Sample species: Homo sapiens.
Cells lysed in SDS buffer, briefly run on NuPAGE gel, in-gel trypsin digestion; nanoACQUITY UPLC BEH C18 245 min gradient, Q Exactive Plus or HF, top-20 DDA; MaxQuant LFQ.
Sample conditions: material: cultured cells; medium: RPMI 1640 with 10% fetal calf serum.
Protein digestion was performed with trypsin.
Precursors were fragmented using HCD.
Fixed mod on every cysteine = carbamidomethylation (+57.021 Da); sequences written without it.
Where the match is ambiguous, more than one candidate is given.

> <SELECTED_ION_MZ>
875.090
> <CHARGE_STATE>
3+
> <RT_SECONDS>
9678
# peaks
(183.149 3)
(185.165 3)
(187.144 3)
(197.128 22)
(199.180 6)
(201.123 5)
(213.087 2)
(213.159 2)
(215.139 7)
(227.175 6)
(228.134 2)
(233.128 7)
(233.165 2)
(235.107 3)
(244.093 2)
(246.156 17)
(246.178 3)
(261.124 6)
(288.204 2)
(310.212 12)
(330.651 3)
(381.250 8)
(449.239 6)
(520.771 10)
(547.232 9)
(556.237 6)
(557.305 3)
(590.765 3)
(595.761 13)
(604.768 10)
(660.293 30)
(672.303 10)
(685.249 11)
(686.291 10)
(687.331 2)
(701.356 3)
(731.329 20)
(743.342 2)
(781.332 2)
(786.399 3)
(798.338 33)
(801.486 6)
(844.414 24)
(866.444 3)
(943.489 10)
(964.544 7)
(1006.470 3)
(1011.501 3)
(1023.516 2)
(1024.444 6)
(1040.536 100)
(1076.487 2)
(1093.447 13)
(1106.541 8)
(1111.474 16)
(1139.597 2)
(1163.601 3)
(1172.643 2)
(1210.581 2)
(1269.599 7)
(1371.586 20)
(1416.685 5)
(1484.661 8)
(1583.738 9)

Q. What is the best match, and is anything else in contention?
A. [Acetyl]-FNDEHIPESPYLVPVIAPSDDAR (very high, 99%)

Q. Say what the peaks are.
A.
185.165  int(LV-CO)
197.128  int(VP)
213.159  int(LV)
233.128  int(PY-CO)
246.156  y2
261.124  int(PY)
310.212  int(LVP)
330.651  y6++
381.250  int(PVIA)
520.771  y10++
547.232  b9-H2O++
556.237  b9++
595.761  b10-H2O++
604.768  b10++
660.293  y6
685.249  b5
686.291  b11++
687.331  int(PESPYL)
731.329  y7
798.338  b6
844.414  y8
943.489  y9
1023.516  y10-NH3
1024.444  b8
1040.536  y10
1093.447  b9-H2O
1111.474  b9
1139.597  y11
1371.586  b11
1484.661  b12
1583.738  b13